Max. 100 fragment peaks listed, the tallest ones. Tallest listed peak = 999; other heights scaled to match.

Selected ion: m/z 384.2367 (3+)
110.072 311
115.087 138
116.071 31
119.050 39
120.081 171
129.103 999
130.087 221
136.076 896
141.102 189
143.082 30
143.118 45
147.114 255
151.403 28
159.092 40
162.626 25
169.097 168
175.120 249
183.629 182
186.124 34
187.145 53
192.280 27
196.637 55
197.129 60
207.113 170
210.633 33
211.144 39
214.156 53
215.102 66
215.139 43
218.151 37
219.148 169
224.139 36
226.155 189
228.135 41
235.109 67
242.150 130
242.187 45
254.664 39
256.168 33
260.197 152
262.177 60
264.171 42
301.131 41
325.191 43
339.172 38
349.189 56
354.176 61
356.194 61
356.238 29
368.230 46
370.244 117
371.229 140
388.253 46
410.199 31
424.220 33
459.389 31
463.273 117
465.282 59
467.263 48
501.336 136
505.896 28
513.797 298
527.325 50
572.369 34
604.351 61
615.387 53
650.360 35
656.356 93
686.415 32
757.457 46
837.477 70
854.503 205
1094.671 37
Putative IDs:
- APKPAANLQIK, probability 0.99
PTMs: none
Molecular formula: C52H91N15O14
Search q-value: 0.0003
From protein: Histidine--tRNA ligase, mitochondrial (NCU06914, Q7S3D9)
Measured neutral mass: 1149.688 Da
Residues the ladder does not order: A1-P2
Interpreted peaks: 147.114: y1, 260.197: y2, 388.253: y3, 501.336: y4, 615.387: y5, 686.415: y6, 757.457: y7, 854.503: y8, 169.097: b2, 465.282: b5, 650.360: b7, 129.103: y1-H2O, 130.087: y1-NH3, 242.187: y2-H2O, 370.244: y3-H2O, 371.229: y3-NH3, 837.477: y8-NH3, 224.139: b5-H2O^2, 141.102: a2, 354.176: internal PAAN, 356.194: internal NLQ, 368.230: internal KPAA, 467.263: internal PAANL

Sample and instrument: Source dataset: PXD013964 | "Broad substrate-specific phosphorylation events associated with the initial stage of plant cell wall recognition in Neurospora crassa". The biological material was derived from Neurospora crassa. Sample conditions: strain: FGSC 2489; genotype: wild type; medium: Vogel's salts, pre-grown on 2% sucrose; treatment: cellobiose; dose: 0.5%; time: 2 minute. Enzyme used for proteolysis: trypsin. Instrument | Q Exactive.